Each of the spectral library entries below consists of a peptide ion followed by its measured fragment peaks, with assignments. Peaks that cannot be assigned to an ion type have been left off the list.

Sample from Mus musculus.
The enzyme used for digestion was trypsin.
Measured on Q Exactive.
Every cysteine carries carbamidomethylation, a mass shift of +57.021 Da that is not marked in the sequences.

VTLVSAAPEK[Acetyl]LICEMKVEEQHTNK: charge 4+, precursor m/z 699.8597
1. 110.071, 27 imm H
2. 126.091, 43 imm K(ac)-NH3
3. 131.081, 27 y_2++
4. 159.076, 77 int. SA
5. 173.128, 73 a_2
6. 183.112, 44 b_2-H2O
7. 185.164, 79 int. LV-CO
8. 187.143, 32 int. TL-CO
9. 201.123, 67 b_2
10. 213.159, 29 int. LV
11. 215.139, 39 int. TL
12. 227.102, 36 int. PE
13. 230.113, 27 int. SAA
14. 240.134, 35 int. AAP
15. 244.128, 14 y_2-NH3
16. 258.144, 28 int. VSA
17. 261.155, 13 y_2
18. 296.196, 142 b_3-H2O
19. 314.206, 33 b_3
20. 362.203, 32 y_3
21. 397.208, 73 int. PEK[Acetyl]
22. 510.291, 47 int. PEK[Acetyl]L
23. 623.378, 16 int. PEK[Acetyl]LI
24. 624.374, 28 b_7-H2O
25. 719.021, 31 y_17+++
26. 756.360, 11 y_6
27. 766.841, 20 y_12++
28. 885.403, 26 y_7
29. 984.473, 58 y_8
30. 1113.554, 52 y_18++
31. 1192.582, 21 y_20++
32. 1645.759, 53 y_13
33. 1758.844, 43 y_14
34. 1928.949, 46 y_15
35. 2058.010, 44 y_16
36. 2137.016, 75 y_17-H2O
37. 2155.046, 999 y_17
Match probability: 99%

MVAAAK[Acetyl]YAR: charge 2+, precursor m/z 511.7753
1. 104.053, 67 imm M
2. 126.091, 67 imm K(ac)-NH3
3. 136.076, 55 imm Y
4. 175.119, 61 y_1
5. 203.121, 555 a_2
6. 231.115, 222 b_2
7. 290.164, 42 y_4++
8. 302.152, 57 b_3
9. 409.217, 59 y_3
10. 650.358, 194 y_5
11. 721.396, 218 y_6
12. 792.434, 999 y_7
Match probability: 99%

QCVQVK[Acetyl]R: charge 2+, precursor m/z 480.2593
1. 126.092, 210 imm K(ac)-NH3
2. 175.119, 261 y_1
3. 228.135, 45 int. VQ
4. 271.085, 177 b_2-H2O
5. 272.070, 528 b_2-NH3
6. 289.099, 44 b_2
7. 345.225, 328 y_2
8. 371.139, 101 b_3-NH3
9. 444.293, 553 y_3
10. 471.254, 999 p-H2O++
11. 498.214, 73 b_4-H2O
12. 555.326, 304 y_4-NH3
13. 572.352, 853 y_4
14. 671.421, 876 y_5
15. 831.448, 153 y_6
Match probability: 99%